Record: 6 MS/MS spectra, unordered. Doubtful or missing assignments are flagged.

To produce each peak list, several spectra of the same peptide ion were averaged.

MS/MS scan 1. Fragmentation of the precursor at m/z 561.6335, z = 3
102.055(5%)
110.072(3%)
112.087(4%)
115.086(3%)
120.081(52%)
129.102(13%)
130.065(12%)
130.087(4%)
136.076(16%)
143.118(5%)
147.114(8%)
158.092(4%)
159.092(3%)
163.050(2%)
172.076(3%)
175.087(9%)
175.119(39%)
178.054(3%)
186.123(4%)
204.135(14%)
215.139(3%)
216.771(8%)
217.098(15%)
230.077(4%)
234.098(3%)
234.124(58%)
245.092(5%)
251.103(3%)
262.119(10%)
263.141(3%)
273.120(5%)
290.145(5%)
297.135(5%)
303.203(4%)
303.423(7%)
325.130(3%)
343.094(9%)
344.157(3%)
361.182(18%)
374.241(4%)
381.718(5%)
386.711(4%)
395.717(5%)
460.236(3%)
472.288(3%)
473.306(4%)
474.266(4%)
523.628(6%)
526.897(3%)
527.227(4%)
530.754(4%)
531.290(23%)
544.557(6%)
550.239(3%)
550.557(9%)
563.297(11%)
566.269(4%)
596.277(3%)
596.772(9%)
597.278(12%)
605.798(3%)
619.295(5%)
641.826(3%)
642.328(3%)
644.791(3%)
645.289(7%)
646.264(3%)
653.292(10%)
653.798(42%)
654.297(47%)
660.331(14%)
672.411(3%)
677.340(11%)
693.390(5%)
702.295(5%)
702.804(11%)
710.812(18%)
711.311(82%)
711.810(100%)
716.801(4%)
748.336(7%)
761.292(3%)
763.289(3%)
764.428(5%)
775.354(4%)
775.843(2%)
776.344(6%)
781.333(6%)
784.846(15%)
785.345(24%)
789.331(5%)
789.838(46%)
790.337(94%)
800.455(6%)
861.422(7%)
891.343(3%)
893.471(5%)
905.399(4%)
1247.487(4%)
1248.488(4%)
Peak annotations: 102.055 = imm(E); 112.087 = imm(R-NH3); 129.102 = y(1)-H2O; 130.087 = y(1)-NH3; 136.076 = imm(Y); 147.114 = y(1); 186.123 = y(2)-H2O; 204.135 = y(2); 251.103 = a(2); 303.203 = y(3); 374.241 = y(4); 386.711 = b(6)-H2O++; 395.717 = b(6)++; 460.236 = b(7)++; 473.306 = y(5); 597.278 = b(10)-NH3++; 605.798 = b(10)++; 677.340 = b(5); 693.390 = y(7); 764.428 = y(8); 893.471 = y(9)
Leading candidate: DYRNKIEAGYVAVGK
ID confidence: 90%
Chemical formula: C75H119N21O23
Calculated mass: 1681.8788 Da

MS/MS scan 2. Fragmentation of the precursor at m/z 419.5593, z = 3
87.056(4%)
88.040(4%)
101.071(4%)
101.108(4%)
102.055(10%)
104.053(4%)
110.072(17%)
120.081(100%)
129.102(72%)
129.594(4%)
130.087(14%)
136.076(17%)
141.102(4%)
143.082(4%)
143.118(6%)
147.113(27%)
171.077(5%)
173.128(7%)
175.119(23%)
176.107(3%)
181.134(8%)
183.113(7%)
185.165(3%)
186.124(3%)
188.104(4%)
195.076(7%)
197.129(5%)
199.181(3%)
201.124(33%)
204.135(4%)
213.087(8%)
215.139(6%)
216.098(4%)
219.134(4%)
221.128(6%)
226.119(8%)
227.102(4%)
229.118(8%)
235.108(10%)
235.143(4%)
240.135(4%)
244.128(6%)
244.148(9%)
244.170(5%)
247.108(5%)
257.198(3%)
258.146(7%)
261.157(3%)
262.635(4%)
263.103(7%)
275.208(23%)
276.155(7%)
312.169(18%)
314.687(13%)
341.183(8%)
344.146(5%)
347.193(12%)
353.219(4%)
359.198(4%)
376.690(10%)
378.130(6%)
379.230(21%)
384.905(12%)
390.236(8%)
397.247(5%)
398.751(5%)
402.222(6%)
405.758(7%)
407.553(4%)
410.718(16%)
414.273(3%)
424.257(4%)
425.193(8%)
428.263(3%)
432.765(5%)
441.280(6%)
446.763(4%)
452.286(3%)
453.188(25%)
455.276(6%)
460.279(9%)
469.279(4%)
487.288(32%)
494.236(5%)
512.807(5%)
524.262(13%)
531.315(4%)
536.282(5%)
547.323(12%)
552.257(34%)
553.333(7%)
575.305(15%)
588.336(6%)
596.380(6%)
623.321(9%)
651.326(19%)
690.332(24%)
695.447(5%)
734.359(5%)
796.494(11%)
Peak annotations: 101.108 = imm(K); 102.055 = a(1); 110.072 = imm(H); 120.081 = imm(F); 129.102 = y(1)-H2O; 129.594 = y(2)-NH3++; 130.087 = y(1)-NH3; 147.113 = y(1); 244.148 = y(4)++; 257.198 = y(2)-H2O; 275.208 = y(2); 341.183 = int(PN[Deamidated]K); 376.690 = b(7)-H2O++; 390.236 = y(3); 397.247 = int(VVTP); 453.188 = b(4)-H2O; 469.279 = y(4)-H2O; 487.288 = y(4); 552.257 = b(5)-H2O; 588.336 = y(5); 651.326 = b(6)-H2O
Leading candidate: EGFHVVTPN[Deamidated]KK
ID confidence: 99%
Chemical formula: C57H89N15O17
Calculated mass: 1255.6561 Da
Source protein: Bifunctional aspartokinase/homoserine dehydrogenase 1 (thrA, P00561)

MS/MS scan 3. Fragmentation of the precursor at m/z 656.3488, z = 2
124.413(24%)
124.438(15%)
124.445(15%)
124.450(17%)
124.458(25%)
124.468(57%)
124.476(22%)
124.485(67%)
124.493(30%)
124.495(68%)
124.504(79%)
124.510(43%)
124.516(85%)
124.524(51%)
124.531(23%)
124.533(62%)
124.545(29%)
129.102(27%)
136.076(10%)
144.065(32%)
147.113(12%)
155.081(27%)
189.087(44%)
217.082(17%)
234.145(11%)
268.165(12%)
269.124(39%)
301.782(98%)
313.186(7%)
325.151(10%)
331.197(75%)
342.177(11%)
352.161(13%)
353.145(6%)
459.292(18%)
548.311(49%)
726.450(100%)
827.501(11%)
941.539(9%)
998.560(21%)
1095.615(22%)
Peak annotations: 129.102 = y(1)-H2O; 147.113 = y(1); 189.087 = a(2); 217.082 = b(2); 234.145 = y(2); 268.165 = int(PGL); 269.124 = int(PGN); 313.186 = y(3)-H2O; 331.197 = y(3); 353.145 = b(4)-H2O; 459.292 = y(4); 548.311 = y(11)++; 726.450 = y(7); 827.501 = y(8); 941.539 = y(9); 998.560 = y(10); 1095.615 = y(11)
Leading candidate: DTPGNTPGLKPSK
ID confidence: 99%
Chemical formula: C56H94N16O20
Calculated mass: 1310.6830 Da

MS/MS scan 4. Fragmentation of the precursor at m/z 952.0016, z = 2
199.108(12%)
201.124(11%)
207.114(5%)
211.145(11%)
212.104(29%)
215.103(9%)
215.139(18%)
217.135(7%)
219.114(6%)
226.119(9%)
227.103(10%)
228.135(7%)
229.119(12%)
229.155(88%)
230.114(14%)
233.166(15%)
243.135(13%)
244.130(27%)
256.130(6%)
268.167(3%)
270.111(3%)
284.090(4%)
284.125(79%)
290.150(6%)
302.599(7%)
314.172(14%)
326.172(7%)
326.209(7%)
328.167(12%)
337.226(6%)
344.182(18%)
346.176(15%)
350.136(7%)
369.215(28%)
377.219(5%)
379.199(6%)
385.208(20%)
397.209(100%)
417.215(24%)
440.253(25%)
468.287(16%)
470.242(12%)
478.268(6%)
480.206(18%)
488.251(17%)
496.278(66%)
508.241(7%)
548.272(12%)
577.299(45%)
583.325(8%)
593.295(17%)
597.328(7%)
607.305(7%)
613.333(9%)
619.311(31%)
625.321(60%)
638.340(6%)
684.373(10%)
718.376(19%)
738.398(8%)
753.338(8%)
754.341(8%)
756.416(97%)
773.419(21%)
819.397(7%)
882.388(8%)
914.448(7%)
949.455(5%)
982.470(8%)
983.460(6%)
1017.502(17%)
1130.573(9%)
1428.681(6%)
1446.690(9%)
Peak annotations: 215.103 = b(2); 314.172 = b(3); 379.199 = y(4); 385.208 = b(4); 548.272 = b(5); 577.299 = y(6); 619.311 = b(6); 718.376 = b(7); 773.419 = y(8); 1017.502 = b(10)
Leading candidate: DVVAYAVQNGIPVPTFAAA
ID confidence: 99%
Chemical formula: C88H135N21O26
Calculated mass: 1901.9887 Da

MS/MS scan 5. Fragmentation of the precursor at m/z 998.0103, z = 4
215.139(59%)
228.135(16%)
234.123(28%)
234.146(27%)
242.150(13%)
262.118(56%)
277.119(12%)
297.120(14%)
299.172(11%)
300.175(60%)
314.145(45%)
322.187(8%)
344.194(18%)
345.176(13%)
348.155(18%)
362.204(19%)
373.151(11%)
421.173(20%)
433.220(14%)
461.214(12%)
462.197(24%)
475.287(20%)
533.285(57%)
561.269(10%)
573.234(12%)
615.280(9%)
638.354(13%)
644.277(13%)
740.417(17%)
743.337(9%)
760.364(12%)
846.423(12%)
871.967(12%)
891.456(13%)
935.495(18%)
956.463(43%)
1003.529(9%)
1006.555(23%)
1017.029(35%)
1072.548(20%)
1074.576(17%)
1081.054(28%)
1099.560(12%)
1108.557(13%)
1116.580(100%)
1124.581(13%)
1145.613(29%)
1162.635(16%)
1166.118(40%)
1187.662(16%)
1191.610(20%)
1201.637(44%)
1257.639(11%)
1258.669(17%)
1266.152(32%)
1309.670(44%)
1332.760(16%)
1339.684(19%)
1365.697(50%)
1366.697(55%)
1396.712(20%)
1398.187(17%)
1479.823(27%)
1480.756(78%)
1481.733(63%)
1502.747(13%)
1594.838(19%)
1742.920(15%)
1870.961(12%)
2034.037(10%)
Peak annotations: 234.146 = y(2); 299.172 = int(IAN); 344.194 = y(3)-H2O; 345.176 = y(3)-NH3; 362.204 = y(3); 475.287 = y(4); 638.354 = y(5); 740.417 = y(13)++; 935.495 = y(16)++; 1006.555 = y(9); 1017.029 = y(17)++; 1072.548 = y(18)-NH3++; 1081.054 = y(18)++; 1116.580 = y(19)++; 1145.613 = y(10)-NH3; 1162.635 = y(10); 1166.118 = y(20)++; 1332.760 = y(12); 1479.823 = y(13); 1594.838 = y(14)
Leading candidate: E[Glu->pyro-Glu]SRSAIANKTQN[Deamidated]FEVVAQYQFDFGLRPSIAYLQSK
ID confidence: 45%
Alternatives: E[Glu->pyro-Glu]SRSAIAN[Deamidated]KTQNFEVVAQYQFDFGLRPSIAYLQSK, 40%
The site of the modification is ambiguous.

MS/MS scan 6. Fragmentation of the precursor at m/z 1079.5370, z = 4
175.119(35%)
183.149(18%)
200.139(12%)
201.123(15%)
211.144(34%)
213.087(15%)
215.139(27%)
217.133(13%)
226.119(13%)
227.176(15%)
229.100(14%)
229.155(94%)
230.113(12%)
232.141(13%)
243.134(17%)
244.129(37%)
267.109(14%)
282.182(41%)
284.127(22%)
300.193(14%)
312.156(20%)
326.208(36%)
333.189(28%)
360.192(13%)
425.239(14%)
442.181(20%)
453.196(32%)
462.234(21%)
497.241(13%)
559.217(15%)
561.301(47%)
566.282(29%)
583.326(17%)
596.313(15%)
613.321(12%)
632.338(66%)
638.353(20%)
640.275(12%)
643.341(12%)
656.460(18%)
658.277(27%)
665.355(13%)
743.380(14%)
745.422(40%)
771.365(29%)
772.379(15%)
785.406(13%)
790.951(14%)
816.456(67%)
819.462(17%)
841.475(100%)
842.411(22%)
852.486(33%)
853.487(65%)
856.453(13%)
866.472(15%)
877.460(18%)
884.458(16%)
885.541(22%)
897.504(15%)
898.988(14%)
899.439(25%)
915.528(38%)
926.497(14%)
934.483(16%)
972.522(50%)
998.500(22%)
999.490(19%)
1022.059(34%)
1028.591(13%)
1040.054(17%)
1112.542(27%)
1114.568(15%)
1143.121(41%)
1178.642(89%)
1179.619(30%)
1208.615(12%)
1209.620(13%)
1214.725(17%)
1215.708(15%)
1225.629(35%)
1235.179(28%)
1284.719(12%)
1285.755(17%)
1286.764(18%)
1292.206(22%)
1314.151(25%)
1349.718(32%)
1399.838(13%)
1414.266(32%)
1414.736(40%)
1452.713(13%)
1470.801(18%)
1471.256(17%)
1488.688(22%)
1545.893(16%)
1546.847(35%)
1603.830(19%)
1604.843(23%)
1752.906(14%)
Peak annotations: 175.119 = y(1); 232.141 = y(2); 267.109 = b(2); 333.189 = y(3); 462.234 = y(4); 559.217 = b(4); 561.301 = y(5); 613.321 = b(11)++; 632.338 = y(6); 640.275 = b(5)-H2O; 658.277 = b(5); 743.380 = a(6); 745.422 = y(7); 771.365 = b(6); 772.379 = b(6) isotope; 816.456 = y(8); 842.411 = b(7); 897.504 = y(9)-H2O; 899.439 = b(8); 915.528 = y(9); 998.500 = b(9); 999.490 = b(9) isotope; 1112.542 = b(10); 1208.615 = b(11)-NH3; 1209.620 = b(11)-NH3 isotope; 1225.629 = b(11); 1603.830 = y(15); 1604.843 = y(15) isotope
Leading candidate: EHYEVIAGVNIPMLVETLMARDDDPSFDELVALAVETGR
ID confidence: 99%
Chemical formula: C189H300N48O63S2
Calculated mass: 4314.1188 Da
Source protein: PTS system mannose-specific EIIAB component (manX, P69797)

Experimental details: The sample under study is from Escherichia coli. Fragmentation was carried out by HCD.